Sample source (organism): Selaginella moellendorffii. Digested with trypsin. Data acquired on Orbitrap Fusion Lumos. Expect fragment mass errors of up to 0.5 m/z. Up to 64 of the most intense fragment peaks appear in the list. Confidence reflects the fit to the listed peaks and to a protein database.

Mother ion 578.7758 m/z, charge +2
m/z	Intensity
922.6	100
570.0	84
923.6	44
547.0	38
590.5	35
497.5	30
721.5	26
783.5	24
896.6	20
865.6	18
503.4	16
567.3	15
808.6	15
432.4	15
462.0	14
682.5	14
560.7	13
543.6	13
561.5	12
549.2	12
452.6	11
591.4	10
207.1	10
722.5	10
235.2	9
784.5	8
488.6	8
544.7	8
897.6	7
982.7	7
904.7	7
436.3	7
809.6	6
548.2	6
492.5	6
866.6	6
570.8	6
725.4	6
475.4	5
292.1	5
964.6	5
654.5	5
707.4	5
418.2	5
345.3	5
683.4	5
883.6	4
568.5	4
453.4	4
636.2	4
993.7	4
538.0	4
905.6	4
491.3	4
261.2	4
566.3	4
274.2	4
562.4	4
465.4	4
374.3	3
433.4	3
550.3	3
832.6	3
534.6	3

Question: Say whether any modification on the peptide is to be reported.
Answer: No.

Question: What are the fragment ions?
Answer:
345.3,y3 +AVR
432.4,y4 +S
503.4,y5 +A
590.5,y6 +S
721.5,y7 +M
808.6,y8 +S
865.6,y9 +G
922.6,y10 +G
462.0,y10++
543.6,y11++ +Y
235.2,b2 +AY
292.1,b3 +G
436.3,b5 +GS
567.3,b6 +M
654.5,b7 +S
725.4,b8 +A
883.6,b10 +SA
982.7,b11 +V
418.2,b5-H2O
707.4,b8-H2O
964.6,b11-H2O
207.1,a2
570.0,prec-H2O++
568.5,b6 M+1
591.4,y6 M+1
722.5,y7 M+1
809.6,y8 M+1
866.6,y9 M+1
923.6,y10 M+1

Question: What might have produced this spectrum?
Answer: AYGGSMSASAVR
Est. probability: 0.99
Lower-ranked matches: -

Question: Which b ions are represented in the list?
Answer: b2, b3, b5, b6, b7, b8, b10 and b11.